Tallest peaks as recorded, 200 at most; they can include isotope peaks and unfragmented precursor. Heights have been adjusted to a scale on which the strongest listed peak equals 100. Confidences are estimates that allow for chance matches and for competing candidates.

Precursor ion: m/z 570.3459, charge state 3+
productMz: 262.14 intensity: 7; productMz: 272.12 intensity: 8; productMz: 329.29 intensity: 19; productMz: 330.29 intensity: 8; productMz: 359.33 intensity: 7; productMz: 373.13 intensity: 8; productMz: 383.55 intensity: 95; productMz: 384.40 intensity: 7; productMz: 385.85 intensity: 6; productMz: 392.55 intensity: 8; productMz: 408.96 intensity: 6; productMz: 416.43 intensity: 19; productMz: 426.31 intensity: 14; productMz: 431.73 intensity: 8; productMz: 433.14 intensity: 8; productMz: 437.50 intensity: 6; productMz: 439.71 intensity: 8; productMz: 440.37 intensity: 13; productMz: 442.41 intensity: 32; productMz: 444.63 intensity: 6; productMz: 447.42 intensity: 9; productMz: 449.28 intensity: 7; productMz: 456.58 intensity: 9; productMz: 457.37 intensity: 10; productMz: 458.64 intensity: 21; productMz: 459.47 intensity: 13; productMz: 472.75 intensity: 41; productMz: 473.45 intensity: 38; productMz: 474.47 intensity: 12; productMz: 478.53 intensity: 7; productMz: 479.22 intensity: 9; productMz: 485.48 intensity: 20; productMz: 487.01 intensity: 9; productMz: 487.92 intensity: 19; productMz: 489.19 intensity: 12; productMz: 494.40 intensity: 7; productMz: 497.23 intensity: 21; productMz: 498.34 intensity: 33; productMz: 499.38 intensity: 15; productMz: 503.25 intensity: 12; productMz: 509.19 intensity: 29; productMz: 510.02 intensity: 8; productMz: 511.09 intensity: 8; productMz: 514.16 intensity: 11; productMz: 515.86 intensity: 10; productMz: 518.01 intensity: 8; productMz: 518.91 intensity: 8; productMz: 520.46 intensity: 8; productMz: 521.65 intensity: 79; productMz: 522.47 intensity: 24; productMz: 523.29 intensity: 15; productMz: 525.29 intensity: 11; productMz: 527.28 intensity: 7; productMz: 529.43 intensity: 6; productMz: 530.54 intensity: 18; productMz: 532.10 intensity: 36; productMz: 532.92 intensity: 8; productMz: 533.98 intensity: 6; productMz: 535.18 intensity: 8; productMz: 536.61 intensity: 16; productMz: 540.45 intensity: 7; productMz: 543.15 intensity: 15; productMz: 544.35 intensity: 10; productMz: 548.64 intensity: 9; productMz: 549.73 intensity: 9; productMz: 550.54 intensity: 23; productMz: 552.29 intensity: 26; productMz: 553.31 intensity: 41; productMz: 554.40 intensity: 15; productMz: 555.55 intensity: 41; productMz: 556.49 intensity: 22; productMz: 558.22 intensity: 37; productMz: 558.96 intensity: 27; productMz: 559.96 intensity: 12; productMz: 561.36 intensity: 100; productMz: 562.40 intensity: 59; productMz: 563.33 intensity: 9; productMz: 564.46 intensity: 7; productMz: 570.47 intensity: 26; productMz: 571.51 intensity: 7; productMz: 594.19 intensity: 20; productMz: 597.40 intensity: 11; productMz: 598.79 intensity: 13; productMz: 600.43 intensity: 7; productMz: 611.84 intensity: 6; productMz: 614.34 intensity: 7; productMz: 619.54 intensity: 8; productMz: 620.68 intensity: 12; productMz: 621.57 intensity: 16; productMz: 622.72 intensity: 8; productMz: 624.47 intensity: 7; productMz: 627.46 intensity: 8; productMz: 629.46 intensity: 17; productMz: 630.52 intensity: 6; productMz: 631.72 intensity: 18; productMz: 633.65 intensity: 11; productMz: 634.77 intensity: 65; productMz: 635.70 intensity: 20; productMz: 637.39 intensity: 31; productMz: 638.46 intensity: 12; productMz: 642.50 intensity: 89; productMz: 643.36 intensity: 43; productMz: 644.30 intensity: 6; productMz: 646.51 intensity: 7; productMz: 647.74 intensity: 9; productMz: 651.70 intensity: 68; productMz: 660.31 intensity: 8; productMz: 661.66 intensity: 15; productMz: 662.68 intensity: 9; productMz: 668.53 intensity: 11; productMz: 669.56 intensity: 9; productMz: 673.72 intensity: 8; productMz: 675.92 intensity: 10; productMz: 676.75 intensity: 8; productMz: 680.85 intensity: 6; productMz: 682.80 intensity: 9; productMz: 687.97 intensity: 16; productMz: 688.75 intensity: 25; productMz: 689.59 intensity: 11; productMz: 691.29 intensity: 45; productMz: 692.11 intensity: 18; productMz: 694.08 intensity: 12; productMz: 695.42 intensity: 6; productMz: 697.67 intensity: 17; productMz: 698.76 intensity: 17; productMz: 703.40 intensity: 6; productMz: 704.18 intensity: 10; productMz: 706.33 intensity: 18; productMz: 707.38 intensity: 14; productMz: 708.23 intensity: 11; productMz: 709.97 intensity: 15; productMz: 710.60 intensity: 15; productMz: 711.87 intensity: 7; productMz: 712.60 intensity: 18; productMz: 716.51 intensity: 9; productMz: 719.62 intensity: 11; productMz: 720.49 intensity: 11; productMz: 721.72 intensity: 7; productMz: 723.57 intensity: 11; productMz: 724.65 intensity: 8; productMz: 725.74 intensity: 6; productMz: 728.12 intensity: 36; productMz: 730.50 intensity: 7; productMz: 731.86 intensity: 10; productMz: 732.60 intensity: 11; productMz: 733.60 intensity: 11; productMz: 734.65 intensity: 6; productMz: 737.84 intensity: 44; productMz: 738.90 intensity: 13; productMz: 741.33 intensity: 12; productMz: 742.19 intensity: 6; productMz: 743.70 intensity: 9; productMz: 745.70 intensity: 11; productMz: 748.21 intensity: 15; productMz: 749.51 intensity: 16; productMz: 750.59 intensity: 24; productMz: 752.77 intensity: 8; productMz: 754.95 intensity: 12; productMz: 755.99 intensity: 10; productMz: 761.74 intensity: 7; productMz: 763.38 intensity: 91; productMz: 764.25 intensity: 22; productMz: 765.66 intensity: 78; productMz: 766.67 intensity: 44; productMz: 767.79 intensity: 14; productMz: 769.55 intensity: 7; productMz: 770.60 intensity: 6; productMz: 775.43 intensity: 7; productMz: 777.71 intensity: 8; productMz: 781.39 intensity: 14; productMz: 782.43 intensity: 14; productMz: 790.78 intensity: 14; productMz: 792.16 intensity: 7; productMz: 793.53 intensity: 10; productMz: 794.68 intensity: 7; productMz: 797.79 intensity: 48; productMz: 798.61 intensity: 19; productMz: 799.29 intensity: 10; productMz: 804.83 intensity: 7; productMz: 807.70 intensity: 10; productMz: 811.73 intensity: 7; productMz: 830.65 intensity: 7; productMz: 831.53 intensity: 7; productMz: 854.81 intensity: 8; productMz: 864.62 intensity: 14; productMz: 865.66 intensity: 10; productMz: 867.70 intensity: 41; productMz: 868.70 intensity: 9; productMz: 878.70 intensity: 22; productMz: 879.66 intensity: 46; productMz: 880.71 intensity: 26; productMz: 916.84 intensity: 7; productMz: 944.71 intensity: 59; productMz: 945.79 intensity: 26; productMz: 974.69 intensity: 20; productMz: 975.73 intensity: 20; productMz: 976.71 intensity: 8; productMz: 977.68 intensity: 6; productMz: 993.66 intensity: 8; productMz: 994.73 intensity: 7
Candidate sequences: {"LALQPQHGVPLLLGRP": "near certain"}
PTMs: none
Error: +0.6 ppm
Intensity explained: 26%
Bonds covered: 11 of 15
Protein: Uncharacterized protein (SELMODRAFT_127819, D8SXX1)
Protein's organism: Selaginella moellendorffii
Observed mass: 1708.016 Da
Order taken from the database: L1-A2, L3-Q4, Q6-G8
Interpreted peaks: 329.29 (y3+); 383.55 (y7++); 442.41 (y4+); 472.75 (b9++); 521.65 (b10++); 555.55 (y5+); 594.19 (y11++); 634.77 (b12++); 642.50 (y12++); 668.53 (y6+); 691.29 (b13++); 719.62 (b14++); 763.38 (y14++); 765.66 (y7+); 766.67 (y7+ iso1); 797.79 (b15++); 864.62 (y8+); 944.71 (b9+); 945.79 (b9+ iso1)

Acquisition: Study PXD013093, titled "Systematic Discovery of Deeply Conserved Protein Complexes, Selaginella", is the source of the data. The analysed material came from Selaginella moellendorffii. Conditions of this sample: run type: fraction series; material: green tissue; extract: native protein extract, size exclusion chromatography; fraction: SEC fraction 04. Digestion: trypsin. The spectra were recorded on Orbitrap Fusion Lumos. Low-resolution MS/MS; allow 0.5 m/z on fragment masses.